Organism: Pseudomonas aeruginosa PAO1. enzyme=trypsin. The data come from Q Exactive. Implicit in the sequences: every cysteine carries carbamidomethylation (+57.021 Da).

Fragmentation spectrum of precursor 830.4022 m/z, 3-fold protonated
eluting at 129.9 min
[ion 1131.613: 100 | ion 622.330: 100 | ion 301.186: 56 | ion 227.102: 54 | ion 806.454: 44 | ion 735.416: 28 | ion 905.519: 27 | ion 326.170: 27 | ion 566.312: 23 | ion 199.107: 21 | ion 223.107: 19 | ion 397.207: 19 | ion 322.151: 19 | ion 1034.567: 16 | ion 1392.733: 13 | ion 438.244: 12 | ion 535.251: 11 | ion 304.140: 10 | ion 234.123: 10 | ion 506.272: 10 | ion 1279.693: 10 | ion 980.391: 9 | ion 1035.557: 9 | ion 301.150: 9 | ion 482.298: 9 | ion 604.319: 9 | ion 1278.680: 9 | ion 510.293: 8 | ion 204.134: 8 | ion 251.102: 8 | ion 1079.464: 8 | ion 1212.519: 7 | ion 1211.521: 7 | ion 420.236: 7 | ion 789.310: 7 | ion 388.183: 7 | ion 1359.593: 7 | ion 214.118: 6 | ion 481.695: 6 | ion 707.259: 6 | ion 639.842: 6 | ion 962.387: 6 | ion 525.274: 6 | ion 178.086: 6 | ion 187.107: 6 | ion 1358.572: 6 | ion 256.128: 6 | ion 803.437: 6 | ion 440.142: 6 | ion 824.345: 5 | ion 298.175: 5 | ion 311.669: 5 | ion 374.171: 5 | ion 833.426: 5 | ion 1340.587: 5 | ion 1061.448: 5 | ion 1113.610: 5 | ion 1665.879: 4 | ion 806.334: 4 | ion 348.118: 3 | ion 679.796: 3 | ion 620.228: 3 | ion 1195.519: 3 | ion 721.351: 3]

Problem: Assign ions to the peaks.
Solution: 204.134 -> y2, 301.186 -> y3, 438.244 -> y4, 525.274 -> y5, 622.330 -> y6, 311.669 -> y6++, 735.416 -> y7, 806.454 -> y8, 905.519 -> y9, 1034.567 -> y10, 1131.613 -> y11, 566.312 -> y11++, 1278.680 -> y12, 639.842 -> y12++, 1392.733 -> y13, 1665.879 -> y16, 833.426 -> y16++, 251.102 -> b2, 824.345 -> b8, 1211.521 -> b12, 1358.572 -> b13, 187.107 -> y2-NH3, 420.236 -> y4-H2O, 604.319 -> y6-H2O, 1113.610 -> y11-H2O, 348.118 -> b3-H2O, 620.228 -> b6-H2O, 707.259 -> b7-H2O, 806.334 -> b8-H2O, 980.391 -> b10-H2O, 1079.464 -> b11-H2O, 1340.587 -> b13-H2O, 223.107 -> a2, 199.107 -> internal PE-CO, 214.118 -> internal VN, 227.102 -> internal PE, 298.175 -> internal LPS, 301.150 -> internal SVN, 304.140 -> internal PSH-H2O, 322.151 -> internal PSH, 326.170 -> internal PEV, 374.171 -> internal FPE, 388.183 -> internal SSVN, 397.207 -> internal PEVA, 510.293 -> internal PEVAL, 1212.519 -> b12 isotope, 1279.693 -> y12 isotope

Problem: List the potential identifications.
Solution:
1) YSDNGTSVSSVNFPEVALPSHPGK [0.99]

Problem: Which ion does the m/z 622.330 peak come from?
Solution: m/z 622.330 is due to y6, that is, the last 6 residues (PSHPGK), charge 1+.

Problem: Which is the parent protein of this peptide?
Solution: D-3-phosphoglycerate dehydrogenase (serA, Q9I6H5), residues 315 to 338.